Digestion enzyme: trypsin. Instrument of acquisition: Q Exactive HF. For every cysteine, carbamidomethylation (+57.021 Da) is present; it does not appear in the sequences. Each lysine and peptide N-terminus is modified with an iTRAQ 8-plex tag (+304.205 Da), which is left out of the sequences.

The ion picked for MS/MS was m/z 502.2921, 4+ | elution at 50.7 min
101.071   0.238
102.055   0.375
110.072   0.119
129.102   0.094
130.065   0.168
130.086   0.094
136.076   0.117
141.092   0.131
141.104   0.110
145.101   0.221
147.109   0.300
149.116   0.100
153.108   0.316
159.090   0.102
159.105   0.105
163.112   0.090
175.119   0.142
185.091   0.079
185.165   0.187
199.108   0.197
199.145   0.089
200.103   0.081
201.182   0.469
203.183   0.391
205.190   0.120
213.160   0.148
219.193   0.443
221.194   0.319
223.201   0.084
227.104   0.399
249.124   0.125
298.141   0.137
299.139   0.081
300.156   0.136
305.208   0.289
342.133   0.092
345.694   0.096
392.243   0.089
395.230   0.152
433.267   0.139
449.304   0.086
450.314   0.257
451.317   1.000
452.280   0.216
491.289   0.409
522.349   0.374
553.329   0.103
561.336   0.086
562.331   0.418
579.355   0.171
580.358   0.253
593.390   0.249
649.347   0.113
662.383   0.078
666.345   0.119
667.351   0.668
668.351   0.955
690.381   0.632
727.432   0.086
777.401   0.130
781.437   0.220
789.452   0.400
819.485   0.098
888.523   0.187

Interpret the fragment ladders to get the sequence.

The precursor is at m/z 502.2921, its charge is 4+, and its neutral mass is 2005.139 Da.

y-ion ladder, read starting at the C-terminus, from H2O plus a proton (19.018):
y1 451.317: +432.299 = K(+304.21)
y2 522.349: +71.032 = A
y3 593.390: +71.041 = A
y5 819.485: +226.095 = a gap that may be E + P (this step gives no order)
Interval from the last y ion to the full peptide (MH+): 1186.66 = an unassigned stretch

Here is the b series, read from the N-terminus and starting from a proton (1.007):
b1 491.289: +490.282 = W with the terminal +304.21
b2 562.331: +71.042 = A
b3 690.381: +128.050 = Q
b4 789.452: +99.071 = V
b5 888.523: +99.071 = V

b 888.523 plus y 819.485 differs from the neutral mass plus two protons by 299.15 = a gap that may be L/I + W (this step gives no order)

What the steps support is WAQVV<299.15><226.095>AAK; they leave the rest open.

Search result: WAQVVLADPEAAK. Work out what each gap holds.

299.15: LAD, 299.148 by calculation
226.095: PE, 226.095 by calculation
Peptide mass: 2005.146 Da (calculated).

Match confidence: 99%
Marked peaks:
| m/z | ion |
|---|---|
| 101.07 | Q immonium |
| 102.06 | E immonium |
| 159.09 | W immonium |
| 298.14 | int. PEA |
| 300.16 | int. LAD |
| 451.32 | y_1 |
| 491.29 | b_1 |
| 522.35 | y_2 |
| 562.33 | b_2 |
| 593.39 | y_3 |
| 662.38 | a_3 |
| 690.38 | b_3 |
| 789.45 | b_4 |
| 819.49 | y_5 |
| 888.52 | b_5 |